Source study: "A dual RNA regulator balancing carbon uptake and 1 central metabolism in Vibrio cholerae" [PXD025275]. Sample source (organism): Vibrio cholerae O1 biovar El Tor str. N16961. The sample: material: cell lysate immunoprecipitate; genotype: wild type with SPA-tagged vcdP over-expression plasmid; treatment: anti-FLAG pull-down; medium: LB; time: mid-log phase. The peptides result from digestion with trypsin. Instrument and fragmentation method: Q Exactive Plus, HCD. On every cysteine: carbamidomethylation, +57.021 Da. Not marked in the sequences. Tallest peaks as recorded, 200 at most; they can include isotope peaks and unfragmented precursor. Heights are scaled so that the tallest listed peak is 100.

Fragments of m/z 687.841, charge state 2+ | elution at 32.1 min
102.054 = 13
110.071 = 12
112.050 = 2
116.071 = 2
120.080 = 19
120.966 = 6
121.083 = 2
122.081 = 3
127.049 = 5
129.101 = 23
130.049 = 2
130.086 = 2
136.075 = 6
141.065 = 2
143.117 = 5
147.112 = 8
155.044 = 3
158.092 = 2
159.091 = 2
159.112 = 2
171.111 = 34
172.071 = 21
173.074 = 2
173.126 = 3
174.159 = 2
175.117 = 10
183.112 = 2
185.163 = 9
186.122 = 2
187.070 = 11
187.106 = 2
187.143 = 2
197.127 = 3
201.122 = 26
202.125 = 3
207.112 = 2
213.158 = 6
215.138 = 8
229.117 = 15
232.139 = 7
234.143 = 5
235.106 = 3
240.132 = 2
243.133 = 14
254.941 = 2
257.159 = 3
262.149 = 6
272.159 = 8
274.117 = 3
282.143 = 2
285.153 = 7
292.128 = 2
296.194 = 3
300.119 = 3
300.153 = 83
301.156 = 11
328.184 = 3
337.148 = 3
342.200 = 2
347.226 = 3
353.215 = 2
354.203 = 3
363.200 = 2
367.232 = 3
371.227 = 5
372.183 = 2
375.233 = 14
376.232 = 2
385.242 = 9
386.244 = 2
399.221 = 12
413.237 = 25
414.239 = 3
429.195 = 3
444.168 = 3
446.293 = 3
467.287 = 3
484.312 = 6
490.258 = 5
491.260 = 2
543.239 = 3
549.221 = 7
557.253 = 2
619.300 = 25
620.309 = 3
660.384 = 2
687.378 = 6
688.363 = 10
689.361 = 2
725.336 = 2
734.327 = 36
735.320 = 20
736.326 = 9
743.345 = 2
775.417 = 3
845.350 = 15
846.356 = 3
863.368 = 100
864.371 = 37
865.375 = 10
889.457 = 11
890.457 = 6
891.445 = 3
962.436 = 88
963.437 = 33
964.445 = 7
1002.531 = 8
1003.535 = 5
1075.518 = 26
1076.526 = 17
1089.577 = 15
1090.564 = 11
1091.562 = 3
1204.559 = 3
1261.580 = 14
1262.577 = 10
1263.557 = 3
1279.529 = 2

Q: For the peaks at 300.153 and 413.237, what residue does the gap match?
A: The residue mass of leucine or isoleucine (L/I) is 113.084, which matches the gap of 113.084.

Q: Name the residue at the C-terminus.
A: Arginine, i.e. R.

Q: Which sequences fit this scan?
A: LGELVEDEDLSR
Confidence in the match: 99%

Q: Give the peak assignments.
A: {"175.117": "y1", "262.149": "y2", "375.233": "y3", "490.258": "y4", "619.300": "y5", "734.327": "y6", "863.368": "y7", "962.436": "y8", "1075.518": "y9", "1204.559": "y10", "1261.580": "y11", "171.111": "b2", "300.153": "b3", "413.237": "b4", "158.092": "y1-NH3", "845.350": "y7-H2O", "282.143": "b3-H2O", "143.117": "a2", "272.159": "a3", "385.242": "a4", "173.126": "internal-LS-CO", "183.112": "internal-LS-H2O", "185.163": "internal-LV-CO", "187.070": "internal-GE", "201.122": "internal-LS", "213.158": "internal-LV", "215.138": "internal-EL-CO", "229.117": "internal-VE", "243.133": "internal-EL", "342.200": "internal-ELV", "399.221": "internal-GELV", "102.054": "imm E", "202.125": "internal-LS iso1", "301.156": "b3 iso1", "376.232": "y3 iso1", "386.244": "a4 iso1", "414.239": "b4 iso1", "491.260": "y4 iso1", "620.309": "y5 iso1", "846.356": "y7-H2O iso1", "864.371": "y7 iso1", "865.375": "y7 iso2", "963.437": "y8 iso1", "964.445": "y8 iso2", "1076.526": "y9 iso1", "1262.577": "y11 iso1"}

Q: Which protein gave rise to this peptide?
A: ATP-dependent protease ATPase subunit HslU (hslU, Q9KNQ7), residues 429 to 440.

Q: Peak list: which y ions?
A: y1, y2, y3, y4, y5, y6, y7, y8, y9, y10 and y11.